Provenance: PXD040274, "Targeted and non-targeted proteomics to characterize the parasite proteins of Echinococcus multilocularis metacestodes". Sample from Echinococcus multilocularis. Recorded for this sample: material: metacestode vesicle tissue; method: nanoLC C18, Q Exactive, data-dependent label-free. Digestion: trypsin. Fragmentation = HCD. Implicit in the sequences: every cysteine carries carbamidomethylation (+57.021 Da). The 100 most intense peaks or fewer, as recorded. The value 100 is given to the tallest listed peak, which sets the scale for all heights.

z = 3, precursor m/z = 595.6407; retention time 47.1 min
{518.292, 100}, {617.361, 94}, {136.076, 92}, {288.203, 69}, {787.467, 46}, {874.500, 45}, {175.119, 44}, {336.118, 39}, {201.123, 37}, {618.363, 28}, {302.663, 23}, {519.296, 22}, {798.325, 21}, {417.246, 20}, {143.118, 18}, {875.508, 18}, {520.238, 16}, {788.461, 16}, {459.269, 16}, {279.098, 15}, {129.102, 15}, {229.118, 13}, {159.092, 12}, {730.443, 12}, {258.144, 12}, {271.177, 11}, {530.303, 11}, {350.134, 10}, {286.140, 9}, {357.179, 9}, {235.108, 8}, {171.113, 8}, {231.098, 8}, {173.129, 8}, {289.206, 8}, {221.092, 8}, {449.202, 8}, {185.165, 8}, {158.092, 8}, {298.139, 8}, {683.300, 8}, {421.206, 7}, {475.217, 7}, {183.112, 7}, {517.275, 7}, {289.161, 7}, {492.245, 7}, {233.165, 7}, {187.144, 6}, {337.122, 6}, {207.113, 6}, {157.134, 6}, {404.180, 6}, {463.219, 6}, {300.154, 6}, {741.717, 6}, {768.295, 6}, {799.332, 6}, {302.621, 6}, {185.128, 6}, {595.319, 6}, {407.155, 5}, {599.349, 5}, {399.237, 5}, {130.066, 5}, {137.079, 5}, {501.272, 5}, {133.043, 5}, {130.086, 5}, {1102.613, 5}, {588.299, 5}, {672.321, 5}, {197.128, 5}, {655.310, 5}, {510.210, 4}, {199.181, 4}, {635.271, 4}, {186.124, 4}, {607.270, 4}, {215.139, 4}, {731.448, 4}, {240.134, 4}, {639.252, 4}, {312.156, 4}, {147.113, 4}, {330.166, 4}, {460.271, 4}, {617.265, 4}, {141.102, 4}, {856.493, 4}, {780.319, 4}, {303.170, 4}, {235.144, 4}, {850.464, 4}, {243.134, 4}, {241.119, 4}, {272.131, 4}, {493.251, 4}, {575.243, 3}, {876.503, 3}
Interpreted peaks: y1 +R 175.12, y2 +I 288.20, y3 +E 417.25, y4 +T 518.29, y5 +V 617.36, y6 +L 730.44, y7 +G 787.47, y8 +S 874.50, y10 +DL 1102.61, b2 +YG 221.09, b3 +D 336.12, b4 +L 449.20, b5 +A 520.24, b6 +Y 683.30, b7 +D 798.33, y1-NH3 158.09, y2-NH3 271.18, y3-H2O 399.24, y5-H2O 599.35, y8-H2O 856.49, b7-H2O 780.32, a4 421.21, a5 492.25, a6 655.31, internal GL-CO 143.12, internal LA-CO 157.13, internal GL 171.11, internal LS-CO 173.13, internal LS-H2O 183.11, internal LA 185.13, internal LS 201.12, internal AY-CO 207.11, internal EI-CO 215.14, internal DL 229.12, internal TE 231.10, internal AY 235.11, internal LSG-H2O 240.13, internal EI 243.13, internal LSG 258.14, internal YD 279.10, internal GDL 286.14, internal DLA 300.15, internal VTE-H2O 312.16, internal VTE 330.17, internal AYD 350.13, internal GDLA 357.18, internal DLAY 463.22, imm Y 136.08, imm Y iso1 137.08, y2 iso1 289.21, b3 iso1 337.12, a5 iso1 493.25, y4 iso1 519.30, y5 iso1 618.36, y6 iso1 731.45, b7 iso1 799.33, y8 iso1 875.51, y8 iso2 876.50
Best hit: YGDLAYDLSGLVTEIR [very high]
Modified residues: none; Molecular formula: C80H125N19O27; Calculated monoisotopic mass: 1783.8992 Da; Backbone bonds with an ion: 14 of 15; Protein's organism: Echinococcus multilocularis